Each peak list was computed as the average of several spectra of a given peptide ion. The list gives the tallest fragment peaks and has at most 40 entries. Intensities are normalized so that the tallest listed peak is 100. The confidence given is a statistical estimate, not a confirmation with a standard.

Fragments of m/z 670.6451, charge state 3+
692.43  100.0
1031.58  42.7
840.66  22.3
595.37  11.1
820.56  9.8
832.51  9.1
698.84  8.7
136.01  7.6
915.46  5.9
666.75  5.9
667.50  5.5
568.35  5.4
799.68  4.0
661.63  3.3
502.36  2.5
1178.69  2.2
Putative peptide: EHSM(ox)IFAM(ox)PNKPGEFSR, strong
Formula: C87H132N24O27S2
Calculated mass: 2008.9135 Da
Intensity explained: 75%
Bonds covered: 6 of 16
Source protein: 15-cis-phytoene desaturase, chloroplastic/chromoplastic (PDS1, P49086)
Position in protein: 177-193
Species: Zea mays
Order taken from the database: E1-I5, F6-A7, P9-N10, G13-R17
Fragment ions:
595.37,y5
692.43,y6
698.84,y12++
820.56,y7
832.51,b7
1031.58,y9
1178.69,y10

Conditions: This sample is of Zea mays origin. Fragmentation technique: HCD. Fragment tolerance: 0.5 m/z.